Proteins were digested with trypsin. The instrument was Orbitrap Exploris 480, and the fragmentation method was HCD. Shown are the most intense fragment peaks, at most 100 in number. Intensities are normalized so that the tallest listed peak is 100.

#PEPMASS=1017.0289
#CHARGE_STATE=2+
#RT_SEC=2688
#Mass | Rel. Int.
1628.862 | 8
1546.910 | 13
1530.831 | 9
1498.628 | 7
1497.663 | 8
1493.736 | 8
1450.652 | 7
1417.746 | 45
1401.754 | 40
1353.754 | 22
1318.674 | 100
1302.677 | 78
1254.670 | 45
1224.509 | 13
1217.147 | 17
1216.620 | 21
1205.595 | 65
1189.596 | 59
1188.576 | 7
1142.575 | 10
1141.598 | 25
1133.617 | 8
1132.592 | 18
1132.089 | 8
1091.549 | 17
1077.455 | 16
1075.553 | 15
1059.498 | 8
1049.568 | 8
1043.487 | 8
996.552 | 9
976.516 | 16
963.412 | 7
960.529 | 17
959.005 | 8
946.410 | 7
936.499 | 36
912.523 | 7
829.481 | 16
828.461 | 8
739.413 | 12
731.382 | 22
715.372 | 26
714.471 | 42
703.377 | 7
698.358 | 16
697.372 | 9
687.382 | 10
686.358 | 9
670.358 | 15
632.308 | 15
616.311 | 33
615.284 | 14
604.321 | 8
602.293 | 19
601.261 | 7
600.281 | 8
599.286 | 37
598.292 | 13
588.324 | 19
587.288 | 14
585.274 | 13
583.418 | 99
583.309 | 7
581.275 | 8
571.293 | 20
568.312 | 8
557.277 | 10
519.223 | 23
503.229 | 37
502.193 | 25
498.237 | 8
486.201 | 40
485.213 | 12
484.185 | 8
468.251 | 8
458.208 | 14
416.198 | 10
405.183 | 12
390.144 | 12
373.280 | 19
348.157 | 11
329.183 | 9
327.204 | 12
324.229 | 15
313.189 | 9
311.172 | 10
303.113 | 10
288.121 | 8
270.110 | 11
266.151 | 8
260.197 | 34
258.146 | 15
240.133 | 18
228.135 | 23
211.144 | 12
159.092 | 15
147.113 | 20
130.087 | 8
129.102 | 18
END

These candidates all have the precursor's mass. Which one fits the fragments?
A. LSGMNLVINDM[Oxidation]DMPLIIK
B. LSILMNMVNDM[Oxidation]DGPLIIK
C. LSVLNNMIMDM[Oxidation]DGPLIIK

Select A (LSGMNLVINDM[Oxidation]DMPLIIK). Ion types: b and y; matched: 18 for A, 5 for B and 5 for C.

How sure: 98%
Peaks accounted for: y(1) = 147.113; y(2) = 260.197; y(3) = 373.280; y(5) = 583.418; y(6) = 714.471; y(7) = 829.481; y(8) = 976.516; y(9) = 1091.549; y(10) = 1205.595; y(11) = 1318.674; y(12) = 1417.746; y(13) = 1530.831; b(3) = 258.146; b(5) = 503.229; b(6) = 616.311; b(7) = 715.372; b(8) = 828.461; b(13) = 1450.652; y(1)-H2O = 129.102; y(1)-NH3 = 130.087; y(8)-CH4SO = 912.523; y(10)-CH4SO = 1141.598; y(10)-NH3 = 1188.576; y(11)-CH4SO = 1254.670; y(12)-CH4SO = 1353.754; b(3)-H2O = 240.133; b(5)-H2O = 485.213; b(5)-NH3 = 486.201; b(6)-H2O = 598.292; b(6)-NH3 = 599.286; b(7)-H2O = 697.372; b(7)-NH3 = 698.358; a(7) = 687.382; internal PL = 211.144; internal NL = 228.135; internal GMN = 303.113; internal PLI = 324.229; internal NLV = 327.204; internal SGMN = 390.144; internal GMNL = 416.198